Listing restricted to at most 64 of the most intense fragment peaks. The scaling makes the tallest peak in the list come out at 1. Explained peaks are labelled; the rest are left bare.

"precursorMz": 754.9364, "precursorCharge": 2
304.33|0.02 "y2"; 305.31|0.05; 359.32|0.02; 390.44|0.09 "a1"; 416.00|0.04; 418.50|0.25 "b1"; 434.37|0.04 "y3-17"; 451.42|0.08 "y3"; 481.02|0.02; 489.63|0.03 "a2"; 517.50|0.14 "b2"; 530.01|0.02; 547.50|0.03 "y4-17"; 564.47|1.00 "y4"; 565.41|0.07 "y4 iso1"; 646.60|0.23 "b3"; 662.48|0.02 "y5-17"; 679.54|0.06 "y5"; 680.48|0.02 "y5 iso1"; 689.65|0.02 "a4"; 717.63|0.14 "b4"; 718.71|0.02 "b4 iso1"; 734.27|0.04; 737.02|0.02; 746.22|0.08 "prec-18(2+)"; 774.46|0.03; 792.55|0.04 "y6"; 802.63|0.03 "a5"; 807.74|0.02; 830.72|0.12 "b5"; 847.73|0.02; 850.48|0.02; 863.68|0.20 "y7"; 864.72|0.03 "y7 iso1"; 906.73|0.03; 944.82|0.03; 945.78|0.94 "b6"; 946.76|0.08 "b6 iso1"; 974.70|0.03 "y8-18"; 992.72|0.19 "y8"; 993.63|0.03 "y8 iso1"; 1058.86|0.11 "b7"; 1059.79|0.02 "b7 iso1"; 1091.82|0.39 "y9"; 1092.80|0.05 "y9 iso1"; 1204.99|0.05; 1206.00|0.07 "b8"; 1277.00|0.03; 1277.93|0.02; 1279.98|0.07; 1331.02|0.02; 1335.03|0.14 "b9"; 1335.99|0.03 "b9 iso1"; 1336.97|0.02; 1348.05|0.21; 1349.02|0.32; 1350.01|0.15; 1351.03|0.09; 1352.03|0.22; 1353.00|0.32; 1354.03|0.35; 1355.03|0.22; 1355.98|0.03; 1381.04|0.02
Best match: (tmtpro)-LVEALDLFER (0.99)
Mods: a TMTpro tag on the N-terminus | Precursor error: +0.8 ppm | Share of listed intensity explained: 66% | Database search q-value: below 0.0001 | Organism: Homo sapiens | Precursor neutral mass: 1507.858 Da | Stretches of unproven order: none

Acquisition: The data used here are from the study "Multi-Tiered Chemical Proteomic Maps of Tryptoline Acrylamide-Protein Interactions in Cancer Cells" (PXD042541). Species sampled: Homo sapiens. Conditions of this sample: strain: Ramos; material: cells. The proteins underwent trypsin digestion. MS/MS fragmentation: CID. Expect fragment mass errors of up to 0.5 m/z.